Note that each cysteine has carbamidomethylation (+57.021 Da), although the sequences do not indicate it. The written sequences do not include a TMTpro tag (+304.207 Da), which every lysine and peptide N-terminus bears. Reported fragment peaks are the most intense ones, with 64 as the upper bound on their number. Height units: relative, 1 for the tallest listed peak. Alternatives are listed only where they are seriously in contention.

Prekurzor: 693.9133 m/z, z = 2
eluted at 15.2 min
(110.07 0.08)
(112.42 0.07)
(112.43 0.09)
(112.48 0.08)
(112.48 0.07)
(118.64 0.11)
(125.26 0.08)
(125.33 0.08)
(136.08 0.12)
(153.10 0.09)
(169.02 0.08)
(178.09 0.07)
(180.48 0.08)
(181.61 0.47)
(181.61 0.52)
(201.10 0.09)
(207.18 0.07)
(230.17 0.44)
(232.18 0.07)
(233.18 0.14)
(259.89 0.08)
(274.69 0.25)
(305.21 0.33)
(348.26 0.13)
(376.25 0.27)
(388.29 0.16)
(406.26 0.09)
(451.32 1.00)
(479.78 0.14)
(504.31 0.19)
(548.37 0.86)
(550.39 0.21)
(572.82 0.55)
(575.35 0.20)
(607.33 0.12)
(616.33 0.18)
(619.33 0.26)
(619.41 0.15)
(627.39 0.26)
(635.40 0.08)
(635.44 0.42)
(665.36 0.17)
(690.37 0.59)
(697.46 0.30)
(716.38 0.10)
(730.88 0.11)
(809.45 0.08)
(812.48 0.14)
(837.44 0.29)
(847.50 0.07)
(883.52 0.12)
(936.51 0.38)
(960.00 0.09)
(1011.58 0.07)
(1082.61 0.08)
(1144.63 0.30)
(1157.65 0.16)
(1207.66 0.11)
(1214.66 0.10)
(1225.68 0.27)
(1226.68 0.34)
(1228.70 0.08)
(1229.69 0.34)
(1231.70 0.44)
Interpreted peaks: 451.32 [y1 +K]; 550.39 [y2 +V]; 697.46 [y3 +F]; 812.48 [y4 +D]; 883.52 [y5 +A]; 1011.58 [y6 +Q]; 376.25 [b1 +A]; 504.31 [b2 +Q]; 575.35 [b3 +A]; 690.37 [b4 +D]; 837.44 [b5 +F]; 936.51 [b6 +V]; 348.26 [a1]; 809.45 [a5]; 305.21 [cleaved tag]
ID: AQADFVK, 0.99
Chemical formula: C51[13C]14H105N11[15N]4O17 | Theoretical neutral mass: 1385.8164 Da | Precursor mass error: -3.1 ppm | Matched intensity: 32% | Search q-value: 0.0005 | Neutral mass: 1385.812 Da

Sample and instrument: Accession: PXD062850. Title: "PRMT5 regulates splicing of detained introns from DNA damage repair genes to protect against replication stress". The sample was obtained from Homo sapiens. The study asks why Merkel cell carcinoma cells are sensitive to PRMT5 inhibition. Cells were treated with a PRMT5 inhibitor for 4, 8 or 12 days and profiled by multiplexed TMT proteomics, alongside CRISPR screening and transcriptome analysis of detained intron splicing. Protein cleavage by trypsin. MS2 spectra: HCD, acquired on Orbitrap Eclipse.